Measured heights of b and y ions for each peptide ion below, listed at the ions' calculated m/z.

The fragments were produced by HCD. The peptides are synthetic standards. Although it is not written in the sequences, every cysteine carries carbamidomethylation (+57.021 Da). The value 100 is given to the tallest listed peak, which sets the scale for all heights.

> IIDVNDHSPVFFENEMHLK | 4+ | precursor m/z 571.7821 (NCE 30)
147.113 : 36 y1 / 227.175 : 52 b2 / 260.197 : 11 y2 / 397.256 : 28 y3
524.250 : 16 y8(2+) / 528.296 : 46 y4 / 657.339 : 31 y5 / 686.651 : 38 y17(3+)
724.346 : 10 y18(3+) / 771.382 : 100 y6 / 865.404 : 49 y14(2+) / 900.424 : 98 y7
922.425 : 10 y15(2+) / 1047.493 : 70 y8 / 1090.553 : 11 b10 / 1194.561 : 30 y9

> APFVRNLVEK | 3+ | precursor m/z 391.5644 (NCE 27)
147.113 : 14 y1 / 169.097 : 7 b2 / 276.155 : 10 y2 / 375.224 : 3 y3
379.730 : 3 y6(2+) / 429.264 : 24 y7(2+) / 488.308 : 1 y4 / 502.798 : 100 y8(2+)
551.324 : 53 y9(2+) / 602.351 : 2 y5 / 758.452 : 1 y6 / 857.520 : 2 y7
1004.589 : 1 y8

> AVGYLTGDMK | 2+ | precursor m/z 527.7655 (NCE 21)
147.113 : 1 y1 / 171.113 : 34 b2 / 228.134 : 7 b3 / 278.153 : 5 y2
391.198 : 7 b4 / 414.202 : 1 y7(2+) / 442.713 : 3 y8(2+) / 450.202 : 5 y4
492.247 : 5 y9(2+) / 504.282 : 5 b5 / 551.249 : 15 y5 / 605.329 : 2 b6
664.333 : 24 y6 / 777.378 : 2 b8 / 827.397 : 8 y7 / 884.418 : 100 y8

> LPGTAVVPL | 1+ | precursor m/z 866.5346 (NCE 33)
211.144 : 5 b2 / 229.155 : 34 y2 / 268.166 : 5 b3 / 328.223 : 8 y3
369.213 : 15 b4 / 440.250 : 37 b5 / 539.319 : 100 b6 / 638.387 : 53 b7
735.440 : 1 b8 / 753.451 : 2 y8

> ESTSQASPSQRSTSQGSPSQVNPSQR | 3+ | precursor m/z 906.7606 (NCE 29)
175.119 : 3 y1 / 217.082 : 2 b2 / 303.178 : 1 y2 / 318.130 : 3 b3
390.210 : 2 y3 / 405.162 : 3 b4 / 487.262 : 22 y4 / 506.762 : 32 y9(2+)
533.220 : 6 b5 / 550.278 : 5 y10(2+) / 601.305 : 20 y5 / 604.257 : 8 b6
642.818 : 2 y12(2+) / 686.334 : 2 y13(2+) / 691.289 : 5 b7 / 700.374 : 12 y6
736.858 : 1 y14(2+) / 780.374 : 1 y15(2+) / 781.856 : 2 b15(2+) / 810.366 : 2 b16(2+)
828.432 : 5 y7 / 853.882 : 5 b17(2+) / 858.425 : 6 y16(2+) / 902.409 : 2 b18(2+)
915.464 : 7 y8 / 922.454 : 3 y17(2+) / 965.970 : 3 y18(2+) / 1009.954 : 2 b20(2+)
1012.517 : 47 y9 / 1014.496 : 100 y19(2+) / 1058.012 : 70 y20(2+) / 1059.488 : 10 b21(2+)
1093.531 : 55 y21(2+) / 1099.549 : 6 y10 / 1116.510 : 1 b22(2+) / 1156.571 : 13 y11
1157.560 : 22 y22(2+) / 1159.534 : 2 b11 / 1201.076 : 11 y23(2+) / 1251.600 : 4 y24(2+)
1284.629 : 3 y12 / 1347.614 : 1 b13 / 1371.661 : 2 y13 / 1434.646 : 2 b14
1619.726 : 1 b16 / 1706.758 : 4 b17

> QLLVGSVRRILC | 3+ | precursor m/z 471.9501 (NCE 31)
179.048 : 7 y1 / 242.150 : 11 b2 / 454.302 : 8 b4 / 480.774 : 68 y8(2+)
530.308 : 75 y9(2+) / 586.850 : 100 y10(2+) / 643.392 : 13 y11(2+)

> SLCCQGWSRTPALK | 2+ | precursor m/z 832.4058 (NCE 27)
147.113 : 39 y1 / 260.197 : 30 y2 / 361.154 : 21 b3 / 428.287 : 54 y4
652.332 : 28 y11(2+) / 702.811 : 28 b12(2+) / 732.348 : 100 y12(2+) / 759.353 : 28 b13(2+)
772.468 : 42 y7 / 788.890 : 15 y13(2+) / 958.547 : 14 y8 / 1015.568 : 49 y9
1135.477 : 18 b9 / 1143.627 : 18 y10 / 1236.525 : 56 b10 / 1303.658 : 22 y11
1404.615 : 33 b12 / 1517.699 : 31 b13

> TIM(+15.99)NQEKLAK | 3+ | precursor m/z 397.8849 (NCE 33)
147.113 : 100 y1 / 215.139 : 27 b2 / 218.150 : 90 y2 / 331.234 : 57 y3
358.719 : 3 y6(2+) / 362.174 : 5 b3 / 415.740 : 22 y7(2+) / 459.329 : 40 y4
489.258 : 72 y8(2+) / 545.800 : 13 y9(2+) / 588.372 : 44 y5 / 716.430 : 32 y6
830.473 : 46 y7 / 977.508 : 5 y8

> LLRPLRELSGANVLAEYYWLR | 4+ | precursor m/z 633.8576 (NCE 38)
175.119 : 12 y1 / 227.175 : 2 b2 / 288.203 : 5 y2 / 375.261 : 1 b6(2+)
383.277 : 4 b3 / 439.782 : 1 b7(2+) / 473.953 : 1 b13(3+) / 474.282 : 12 y3
539.840 : 1 b9(2+) / 568.351 : 6 b10(2+) / 603.870 : 13 b11(2+) / 637.346 : 15 y4
660.891 : 100 b12(2+) / 710.425 : 28 b13(2+) / 749.514 : 1 b6 / 766.967 : 11 b14(2+)
800.409 : 19 y5 / 802.486 : 9 b15(2+) / 867.007 : 10 b16(2+) / 929.452 : 14 y6
948.539 : 1 b17(2+) / 1000.489 : 26 y7 / 1113.573 : 4 y8 / 1320.775 : 1 b12